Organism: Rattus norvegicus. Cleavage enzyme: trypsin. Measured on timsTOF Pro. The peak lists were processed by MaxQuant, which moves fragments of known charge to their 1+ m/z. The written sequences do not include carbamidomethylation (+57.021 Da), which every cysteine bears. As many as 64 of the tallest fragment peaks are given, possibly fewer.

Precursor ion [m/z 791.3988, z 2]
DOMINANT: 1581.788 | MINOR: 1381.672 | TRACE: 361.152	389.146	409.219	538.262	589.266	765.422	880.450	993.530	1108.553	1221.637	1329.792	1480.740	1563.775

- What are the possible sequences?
  1. TVCLDLDKVEAYR (prob. 0.99)

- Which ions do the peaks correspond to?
  361.152 b3, 389.146 int. CLD, 409.219 y3, 538.262 y4, 589.266 b5, 765.422 y6, 880.450 y7, 993.530 y8, 1108.553 y9, 1221.637 y10, 1381.672 y11, 1480.740 y12, 1581.788 precursor

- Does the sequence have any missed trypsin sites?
  1 missed: after K8.

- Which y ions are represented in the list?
  y3, y4, y6, y7, y8, y9, y10, y11 and y12.

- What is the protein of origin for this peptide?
  Desmoplakin (Dsp, F1LMV6), residues 803 to 815.

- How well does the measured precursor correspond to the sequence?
  Error -2.4 ppm vs. calculated m/z 791.4007.